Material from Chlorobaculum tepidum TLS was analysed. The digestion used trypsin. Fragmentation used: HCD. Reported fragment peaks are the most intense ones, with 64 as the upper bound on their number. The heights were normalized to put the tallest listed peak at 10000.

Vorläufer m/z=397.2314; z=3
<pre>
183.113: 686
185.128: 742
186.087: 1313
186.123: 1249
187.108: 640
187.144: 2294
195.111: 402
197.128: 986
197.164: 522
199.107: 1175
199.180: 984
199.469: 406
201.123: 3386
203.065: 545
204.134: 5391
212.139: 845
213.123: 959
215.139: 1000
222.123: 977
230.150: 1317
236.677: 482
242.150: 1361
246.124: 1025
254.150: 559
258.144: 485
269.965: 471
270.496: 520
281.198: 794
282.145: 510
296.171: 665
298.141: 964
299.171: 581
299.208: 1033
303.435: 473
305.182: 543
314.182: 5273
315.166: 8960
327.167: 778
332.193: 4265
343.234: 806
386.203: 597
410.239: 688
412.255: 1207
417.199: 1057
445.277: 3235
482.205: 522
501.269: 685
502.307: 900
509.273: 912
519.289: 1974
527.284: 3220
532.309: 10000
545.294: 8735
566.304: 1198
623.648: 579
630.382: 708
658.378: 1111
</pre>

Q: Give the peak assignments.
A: 532.309 = y(5), 315.166 = y(3)-NH3, 545.294 = b(5), 204.134 = y(2), 314.182 = y(3)-H2O, 332.193 = y(3), 201.123 = internal-LS, 445.277 = y(4), 527.284 = b(5)-H2O, 187.144 = internal-TL-CO, 242.150 = internal-LQ, 230.150 = b(2), 186.087 = internal-QG, 186.123 = y(2)-H2O, 412.255 = b(4)-H2O, 658.378 = b(6), 417.199 = internal-TLSD, 215.139 = internal-TL, 197.128 = internal-TL-H2O, 213.123 = b(2)-NH3, 212.139 = b(2)-H2O, 343.234 = b(3), 630.382 = a(6), 183.113 = internal-LS-H2O, 187.108 = y(2)-NH3, 386.203 = internal-SLQG, 299.171 = internal-LQG, 203.065 = internal-SD, 258.144 = y(5)-NH3²⁺

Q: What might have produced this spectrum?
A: KTLSDISLQGK
Certainty: very high
Alternative assignments: none found

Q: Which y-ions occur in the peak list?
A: y2, y3, y4 and y5.

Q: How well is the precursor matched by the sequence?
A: The theoretical value, m/z 397.2311, yields a relative error of +0.8 ppm.